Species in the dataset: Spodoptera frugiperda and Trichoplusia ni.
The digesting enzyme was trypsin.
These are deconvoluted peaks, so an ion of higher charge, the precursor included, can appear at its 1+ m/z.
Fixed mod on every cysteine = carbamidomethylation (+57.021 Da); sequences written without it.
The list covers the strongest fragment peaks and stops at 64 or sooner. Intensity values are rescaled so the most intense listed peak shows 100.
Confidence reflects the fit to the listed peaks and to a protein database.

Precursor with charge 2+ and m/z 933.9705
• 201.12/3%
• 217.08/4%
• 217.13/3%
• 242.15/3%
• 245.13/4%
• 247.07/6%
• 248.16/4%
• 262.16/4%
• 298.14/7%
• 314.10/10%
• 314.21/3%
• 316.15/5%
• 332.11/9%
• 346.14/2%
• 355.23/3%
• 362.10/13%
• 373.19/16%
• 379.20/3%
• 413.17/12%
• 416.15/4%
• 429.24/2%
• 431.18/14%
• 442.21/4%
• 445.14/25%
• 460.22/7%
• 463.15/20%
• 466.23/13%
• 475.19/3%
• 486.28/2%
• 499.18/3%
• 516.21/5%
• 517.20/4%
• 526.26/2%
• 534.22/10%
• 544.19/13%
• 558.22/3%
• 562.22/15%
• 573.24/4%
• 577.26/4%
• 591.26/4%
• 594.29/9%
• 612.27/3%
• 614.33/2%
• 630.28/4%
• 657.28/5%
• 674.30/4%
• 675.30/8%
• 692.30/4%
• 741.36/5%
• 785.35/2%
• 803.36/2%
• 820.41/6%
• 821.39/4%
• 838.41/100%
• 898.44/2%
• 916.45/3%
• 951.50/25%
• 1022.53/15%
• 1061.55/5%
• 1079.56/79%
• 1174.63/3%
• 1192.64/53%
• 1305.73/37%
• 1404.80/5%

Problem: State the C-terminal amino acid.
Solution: It is lysine (K).

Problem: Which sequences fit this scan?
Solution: MDDTVILGALPFQSMTK
Est. probability: 0.99

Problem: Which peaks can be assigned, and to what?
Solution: {"y2": 248.16, "y3": 379.20, "y4": 466.23, "y5": 594.29, "y6": 741.36, "y7": 838.41, "y8": 951.50, "y9": 1022.53, "y10": 1079.56, "y11": 1192.64, "y12": 1305.73, "y13": 1404.80, "b2": 247.07, "b3": 362.10, "b4": 463.15, "b5": 562.22, "b6": 675.30, "b9": 916.45, "y5-NH3": 577.26, "y7-H2O": 820.41, "y7-NH3": 821.39, "y10-H2O": 1061.55, "y11-H2O": 1174.63, "b4-H2O": 445.14, "b9-H2O": 898.44, "a5": 534.22, "internal TV": 201.12, "internal DT": 217.08, "internal PF-CO": 217.13, "internal LGA": 242.15, "internal PF": 245.13, "internal DTV-H2O": 298.14, "internal DDT-H2O": 314.10, "internal TVI": 314.21, "internal DTV": 316.15, "internal DDT": 332.11, "internal ILGA": 355.23, "internal PFQ": 373.19, "internal DTVI": 429.24, "internal DDTV": 431.18, "internal PFQS": 460.22, "internal PFQSM": 591.26, "internal PFQSMT": 692.30}

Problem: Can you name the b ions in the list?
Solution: b2, b3, b4, b5, b6 and b9.